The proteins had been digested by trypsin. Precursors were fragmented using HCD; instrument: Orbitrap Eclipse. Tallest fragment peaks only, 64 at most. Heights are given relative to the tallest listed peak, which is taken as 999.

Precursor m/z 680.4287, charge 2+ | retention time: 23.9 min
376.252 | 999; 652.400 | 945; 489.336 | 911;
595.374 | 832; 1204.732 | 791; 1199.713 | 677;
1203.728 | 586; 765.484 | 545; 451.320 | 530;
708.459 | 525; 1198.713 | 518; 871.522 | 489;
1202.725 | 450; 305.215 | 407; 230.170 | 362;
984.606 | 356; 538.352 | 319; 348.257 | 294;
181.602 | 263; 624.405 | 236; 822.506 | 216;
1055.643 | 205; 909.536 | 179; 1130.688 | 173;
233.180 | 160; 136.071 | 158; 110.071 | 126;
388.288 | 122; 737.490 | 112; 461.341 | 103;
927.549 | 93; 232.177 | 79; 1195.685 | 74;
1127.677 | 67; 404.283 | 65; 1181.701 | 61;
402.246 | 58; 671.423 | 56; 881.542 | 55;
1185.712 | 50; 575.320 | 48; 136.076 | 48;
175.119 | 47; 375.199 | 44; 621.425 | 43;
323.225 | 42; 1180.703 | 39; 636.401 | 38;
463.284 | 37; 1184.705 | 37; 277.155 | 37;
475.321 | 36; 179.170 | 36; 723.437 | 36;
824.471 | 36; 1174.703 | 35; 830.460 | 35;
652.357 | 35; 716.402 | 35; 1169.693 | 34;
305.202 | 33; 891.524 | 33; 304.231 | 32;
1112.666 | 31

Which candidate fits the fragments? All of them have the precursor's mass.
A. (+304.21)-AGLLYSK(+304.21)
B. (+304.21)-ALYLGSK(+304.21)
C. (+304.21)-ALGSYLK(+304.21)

Which one? B, (+304.21)-ALYLGSK(+304.21).

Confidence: 0.98
Fragment ions:
451.320  y1 +K(+304.21)
538.352  y2 +S
595.374  y3 +G
708.459  y4 +L
871.522  y5 +Y
984.606  y6 +L
376.252  b1 +(+304.21)-A
489.336  b2 +L
652.400  b3 +Y
765.484  b4 +L
822.506  b5 +G
909.536  b6 +S
891.524  b6-H2O
348.257  a1
461.341  a2
624.405  a3
737.490  a4
881.542  a6
671.423  prec-H2O++
277.155  int LY
136.076  imm(Y)
305.215  tag ion